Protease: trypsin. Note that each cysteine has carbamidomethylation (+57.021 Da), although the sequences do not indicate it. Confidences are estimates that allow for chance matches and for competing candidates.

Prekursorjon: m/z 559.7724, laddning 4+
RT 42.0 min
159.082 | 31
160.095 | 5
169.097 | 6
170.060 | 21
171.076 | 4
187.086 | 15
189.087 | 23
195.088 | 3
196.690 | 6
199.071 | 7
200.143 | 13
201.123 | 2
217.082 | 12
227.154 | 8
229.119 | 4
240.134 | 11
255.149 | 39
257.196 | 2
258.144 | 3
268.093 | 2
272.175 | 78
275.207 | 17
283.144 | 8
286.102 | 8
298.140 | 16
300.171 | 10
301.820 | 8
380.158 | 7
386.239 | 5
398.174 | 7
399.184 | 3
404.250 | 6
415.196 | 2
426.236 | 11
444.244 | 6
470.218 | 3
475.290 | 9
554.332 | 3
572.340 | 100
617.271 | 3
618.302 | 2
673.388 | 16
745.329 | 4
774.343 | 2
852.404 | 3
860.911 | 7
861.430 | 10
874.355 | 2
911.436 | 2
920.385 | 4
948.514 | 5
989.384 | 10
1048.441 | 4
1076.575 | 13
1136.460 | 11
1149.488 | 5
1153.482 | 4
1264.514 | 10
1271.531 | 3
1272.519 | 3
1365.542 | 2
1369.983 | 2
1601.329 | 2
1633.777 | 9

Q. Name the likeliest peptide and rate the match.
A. WIDTSSEFGHGAFQTPAEKK (0.99)

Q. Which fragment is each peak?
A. 275.207 y2, 404.250 y3, 475.290 y4, 572.340 y5, 673.388 y6, 948.514 y8, 1076.575 y10, 1633.777 y15, 860.911 y16²⁺, 911.436 y17²⁺, 300.171 b2, 415.196 b3, 257.196 y2-H2O, 386.239 y3-H2O, 554.332 y5-H2O, 852.404 y16-NH3²⁺, 272.175 a2, 169.097 int. PA, 171.076 int. TS-H2O, 189.087 int. TS, 195.088 int. GH, 199.071 int. DT-H2O, 201.123 int. ID-CO, 217.082 int. DT, 229.119 int. ID, 240.134 int. EK-H2O, 258.144 int. EK, 298.140 int. PAE, 399.184 int. TPAE, 426.236 int. PAEK

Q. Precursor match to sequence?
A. From the calculated m/z, 559.7722, an error of +0.4 ppm follows.